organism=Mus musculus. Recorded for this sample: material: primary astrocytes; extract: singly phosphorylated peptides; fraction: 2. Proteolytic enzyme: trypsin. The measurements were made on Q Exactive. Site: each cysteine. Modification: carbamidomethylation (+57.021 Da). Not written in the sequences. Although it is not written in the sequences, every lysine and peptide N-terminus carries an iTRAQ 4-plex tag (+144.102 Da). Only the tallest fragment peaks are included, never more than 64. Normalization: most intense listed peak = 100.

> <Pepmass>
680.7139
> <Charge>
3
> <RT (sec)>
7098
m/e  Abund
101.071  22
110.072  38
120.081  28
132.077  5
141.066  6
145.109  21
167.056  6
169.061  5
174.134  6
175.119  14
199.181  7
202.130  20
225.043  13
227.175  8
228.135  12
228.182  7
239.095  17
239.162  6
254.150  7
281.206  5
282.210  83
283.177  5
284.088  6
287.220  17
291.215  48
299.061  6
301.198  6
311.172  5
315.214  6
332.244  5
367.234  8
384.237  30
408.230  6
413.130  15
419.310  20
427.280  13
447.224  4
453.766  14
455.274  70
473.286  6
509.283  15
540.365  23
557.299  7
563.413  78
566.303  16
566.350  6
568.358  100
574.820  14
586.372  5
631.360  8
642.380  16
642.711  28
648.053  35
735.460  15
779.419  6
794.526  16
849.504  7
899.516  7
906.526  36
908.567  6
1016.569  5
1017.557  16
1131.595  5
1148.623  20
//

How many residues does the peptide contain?
The peptide is 15 residues long.

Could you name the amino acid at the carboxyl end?
Lysine, K.

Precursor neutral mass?
First m/z − 1.00728, then × 3: 2039.120 Da.

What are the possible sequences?
- GIS(ph)ALLLNQGNGDKK | firm, 99%

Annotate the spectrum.
568.36 = b(5)-H3PO4, 282.21 = y(2)^2, 563.41 = y(2), 455.27 = b(4)-H3PO4, 291.22 = y(1), 906.53 = y(6), 648.05 = precursor-H3PO4^3, 384.24 = b(3)-H3PO4, 101.07 = imm(Q), 145.11 = intact tag, 1148.62 = y(8), 202.13 = b(1), 287.22 = a(2), 566.30 = y(8)-NH3^2, 794.53 = b(7)-H3PO4, 1017.56 = y(7)-NH3, 735.46 = y(4), 509.28 = y(7)-NH3^2, 574.82 = y(8)^2, 453.77 = y(6)^2, 228.14 = int LN, 631.36 = y(9)^2, 227.18 = int LL, 849.50 = y(5), 199.18 = int LL-CO, 174.13 = a(1), 315.21 = b(2), 779.42 = b(6), 908.57 = b(8)-H3PO4, 1131.60 = y(8)-NH3, 1016.57 = y(7)-H2O

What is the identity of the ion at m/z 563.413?
mz=563.413; ion=y(2); description=the last 2 residues (KK), charge 1+

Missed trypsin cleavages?
Missed after K14; count 1.